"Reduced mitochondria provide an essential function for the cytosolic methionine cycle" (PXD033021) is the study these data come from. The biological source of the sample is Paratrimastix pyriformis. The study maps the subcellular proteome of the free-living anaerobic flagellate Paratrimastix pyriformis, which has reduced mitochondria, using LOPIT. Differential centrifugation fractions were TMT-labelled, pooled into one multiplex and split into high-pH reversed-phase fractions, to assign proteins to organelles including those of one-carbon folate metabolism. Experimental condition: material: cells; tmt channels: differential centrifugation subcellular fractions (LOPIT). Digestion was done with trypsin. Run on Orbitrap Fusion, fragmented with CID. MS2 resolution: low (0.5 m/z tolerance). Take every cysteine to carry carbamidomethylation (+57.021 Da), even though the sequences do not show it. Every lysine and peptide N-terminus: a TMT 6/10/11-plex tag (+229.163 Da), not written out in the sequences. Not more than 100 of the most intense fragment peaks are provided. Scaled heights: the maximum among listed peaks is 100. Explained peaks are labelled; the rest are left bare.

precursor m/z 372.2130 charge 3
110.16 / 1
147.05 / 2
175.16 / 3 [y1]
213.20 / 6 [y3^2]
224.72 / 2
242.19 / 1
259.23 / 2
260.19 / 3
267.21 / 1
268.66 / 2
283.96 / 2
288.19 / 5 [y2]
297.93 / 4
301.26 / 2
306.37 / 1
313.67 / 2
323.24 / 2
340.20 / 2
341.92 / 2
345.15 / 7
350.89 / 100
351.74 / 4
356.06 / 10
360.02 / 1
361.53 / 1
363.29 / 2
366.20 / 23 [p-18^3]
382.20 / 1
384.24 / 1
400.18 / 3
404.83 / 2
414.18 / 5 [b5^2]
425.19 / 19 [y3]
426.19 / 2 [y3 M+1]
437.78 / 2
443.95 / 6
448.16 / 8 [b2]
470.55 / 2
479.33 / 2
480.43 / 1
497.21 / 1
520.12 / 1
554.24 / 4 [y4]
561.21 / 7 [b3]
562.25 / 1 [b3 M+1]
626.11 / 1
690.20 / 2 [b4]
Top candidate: AM[Oxidation]LEHIR
Assignment confidence: near certain
Modifications: oxidation on M2
Calculated mass: 1113.6168 Da
Bonds covered: 5 of 6
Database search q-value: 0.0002
Source protein: cysteine--tRNA ligase (PAPYR_3991, A0ABQ8UL42)
Taxon: Paratrimastix pyriformis
Neutral mass: 1113.617 Da